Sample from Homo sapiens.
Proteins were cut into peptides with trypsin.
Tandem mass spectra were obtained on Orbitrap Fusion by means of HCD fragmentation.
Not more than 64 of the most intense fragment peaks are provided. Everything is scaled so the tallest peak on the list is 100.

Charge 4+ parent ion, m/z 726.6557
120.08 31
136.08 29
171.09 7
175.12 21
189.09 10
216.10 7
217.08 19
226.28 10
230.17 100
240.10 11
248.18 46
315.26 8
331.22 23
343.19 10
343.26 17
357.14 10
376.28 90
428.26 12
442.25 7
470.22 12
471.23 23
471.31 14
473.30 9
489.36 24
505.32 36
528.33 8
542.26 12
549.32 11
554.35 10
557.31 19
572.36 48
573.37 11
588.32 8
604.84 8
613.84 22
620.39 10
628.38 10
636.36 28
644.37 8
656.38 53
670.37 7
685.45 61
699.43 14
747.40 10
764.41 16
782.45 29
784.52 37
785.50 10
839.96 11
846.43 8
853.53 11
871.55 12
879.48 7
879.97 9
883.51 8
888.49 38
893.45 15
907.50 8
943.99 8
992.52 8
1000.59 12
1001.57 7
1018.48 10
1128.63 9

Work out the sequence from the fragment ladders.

The precursor at m/z 726.6557, charge 4+, has a neutral mass of 2902.594 Da.

The y ions, taken from the C-terminus, build up from water plus a proton (19.018):
y1 376.28: +357.26 = K(+229.16)
y2 505.32: +129.04 = E
y3 636.36: +131.04 = M
y4 764.41: +128.05 = Q
y5 893.45: +129.04 = E
y6 992.52: +99.07 = V
MH+ - last y ion: 1911.08 = a stretch that the mass alone does not identify

Take a proton (1.007) as the start and read the b series from the N-terminus:
b1 343.26: +342.25 = L/I with the terminal +229.16
b2 471.31: +128.05 = Q
b3 572.36: +101.05 = T
b4 685.45: +113.09 = L/I
b5 784.52: +99.07 = V
b6 871.55: +87.03 = S
b7 1000.59: +129.04 = E

Given the precursor mass, the b ion at 1000.59 and the y ion at 992.52 break bonds that are 911.50 apart: a stretch that the mass alone does not identify

Reading, N- to C-terminus: (+229.16)-LQTLVSE[911.50 Da]VEQMEK(+229.16) (unresolved stretches are given as masses). L = Leu or Ile.

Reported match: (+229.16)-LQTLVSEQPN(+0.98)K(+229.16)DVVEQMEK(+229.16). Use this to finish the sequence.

QPN(+0.98)K(+229.16)DV accounts for the 911.50 gap (calc. 911.492).
Peptide mass: 2902.593 Da (calculated).

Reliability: 0.98
Peak assignments: internal-SE-CO at 189.09 | internal-SE at 217.08 | whole tag at 230.17 | a1 at 315.26 | b1 at 343.26 | y1 at 376.28 | b2 at 471.31 | internal-N(+0.98)K(+229.16) at 473.30 | y2 at 505.32 | b3-H2O at 554.35 | b3 at 572.36 | internal-N(+0.98)K(+229.16)D at 588.32 | y3 at 636.36 | b4 at 685.45 | y4-NH3 at 747.40 | y4 at 764.41 | y9++ at 782.45 | b5 at 784.52 | y10++ at 839.96 | b6-H2O at 853.53 | b6 at 871.55 | y11-H2O++ at 879.48 | y11-NH3++ at 879.97 | internal-PN(+0.98)K(+229.16)DVV at 883.51 | y11++ at 888.49 | y5 at 893.45 | y12-NH3++ at 943.99 | y6 at 992.52 | b7 at 1000.59 | b8 at 1128.63